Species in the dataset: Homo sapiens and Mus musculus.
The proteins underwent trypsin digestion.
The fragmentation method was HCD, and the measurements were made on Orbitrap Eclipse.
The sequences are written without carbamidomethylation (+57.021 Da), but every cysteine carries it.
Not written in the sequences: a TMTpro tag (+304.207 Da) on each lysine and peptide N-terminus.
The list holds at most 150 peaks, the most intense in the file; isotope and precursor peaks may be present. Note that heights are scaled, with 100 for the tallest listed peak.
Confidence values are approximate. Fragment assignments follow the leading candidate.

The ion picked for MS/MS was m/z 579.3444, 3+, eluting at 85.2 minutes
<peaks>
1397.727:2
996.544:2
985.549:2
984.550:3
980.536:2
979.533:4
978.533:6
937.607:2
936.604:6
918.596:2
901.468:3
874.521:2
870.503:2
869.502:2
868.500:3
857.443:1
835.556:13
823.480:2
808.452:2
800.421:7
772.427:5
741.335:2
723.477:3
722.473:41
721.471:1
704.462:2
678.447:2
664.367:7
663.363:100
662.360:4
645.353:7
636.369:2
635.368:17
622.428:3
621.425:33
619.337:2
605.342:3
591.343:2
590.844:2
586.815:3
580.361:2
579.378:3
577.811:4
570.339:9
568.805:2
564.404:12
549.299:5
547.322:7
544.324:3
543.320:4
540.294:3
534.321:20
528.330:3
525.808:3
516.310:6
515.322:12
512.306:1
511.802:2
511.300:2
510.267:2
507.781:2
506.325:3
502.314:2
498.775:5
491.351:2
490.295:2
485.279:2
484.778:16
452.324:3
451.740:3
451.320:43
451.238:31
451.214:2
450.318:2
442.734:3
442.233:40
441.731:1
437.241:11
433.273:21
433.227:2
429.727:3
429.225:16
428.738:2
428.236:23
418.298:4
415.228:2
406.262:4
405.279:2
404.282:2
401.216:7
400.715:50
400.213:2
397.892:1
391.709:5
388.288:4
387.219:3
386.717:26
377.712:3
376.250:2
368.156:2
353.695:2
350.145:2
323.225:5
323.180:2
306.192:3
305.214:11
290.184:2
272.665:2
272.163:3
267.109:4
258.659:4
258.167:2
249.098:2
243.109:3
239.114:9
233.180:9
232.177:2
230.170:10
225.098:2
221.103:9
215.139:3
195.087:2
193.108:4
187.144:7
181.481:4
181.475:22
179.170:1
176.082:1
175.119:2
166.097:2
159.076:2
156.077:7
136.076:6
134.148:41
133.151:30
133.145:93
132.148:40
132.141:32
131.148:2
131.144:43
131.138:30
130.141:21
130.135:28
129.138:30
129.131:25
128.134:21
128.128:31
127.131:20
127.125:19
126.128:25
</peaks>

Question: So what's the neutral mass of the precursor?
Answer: Multiplying (m/z − 1.00728) by 3 gives a neutral mass of 1735.011 Da.

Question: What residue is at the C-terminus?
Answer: Lysine, symbol K.

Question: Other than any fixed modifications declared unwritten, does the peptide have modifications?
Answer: No, there is none to report.

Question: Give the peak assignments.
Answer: 451.320: y1+ +K, 564.404: y2+ +L, 621.425: y3+ +G, 722.473: y4+ +T, 835.556: y5+ +L, 936.604: y6+ +T, 433.273: b1+ +Q, 534.321: b2+ +T, 663.363: b3+ +E, 800.421: b4+ +H, 400.715: b4++, 901.468: b5+ +T, 451.238: b5++, 507.781: b6++ +L, 586.815: b8++ +TG, 704.462: y4-H2O+, 918.596: y6-H2O+, 528.330: y7-H2O++, 516.310: b2-H2O+, 645.353: b3-H2O+, 391.709: b4-H2O++, 442.233: b5-H2O++, 996.544: b6-H2O+, 498.775: b6-H2O++, 549.299: b7-H2O++, 405.279: a1+, 506.325: a2+, 635.368: a3+, 772.427: a4+, 159.076: int. TG, 187.144: int. TL-CO, 215.139: int. TL, 221.103: int. HT-H2O, 239.114: int. HT, 249.098: int. EH-H2O, 267.109: int. EH, 350.145: int. TEH-H2O, 368.156: int. TEH, 305.214: intact tag, 126.128: reporter, 127.125: reporter, 127.131: reporter, 128.128: reporter, 128.134: reporter, 129.131: reporter, 129.138: reporter, 130.135: reporter, 130.141: reporter, 131.138: reporter, 131.144: reporter, 131.148: reporter, 132.141: reporter, 132.148: reporter, 133.145: reporter, 133.151: reporter, 134.148: reporter, 401.216: b4++ isotope, 442.734: b5-H2O++ isotope, 451.740: b5++ isotope, 452.324: y1+ isotope, 622.428: y3+ isotope, 636.369: a3+ isotope, 664.367: b3+ isotope, 723.477: y4+ isotope, 937.607: y6+ isotope

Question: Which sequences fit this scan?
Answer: QTEHTLTGLK
Match probability: 0.99
Could also be: -

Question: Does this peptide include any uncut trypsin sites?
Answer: Zero.

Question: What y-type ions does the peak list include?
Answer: y1, y2, y3, y4, y5 and y6.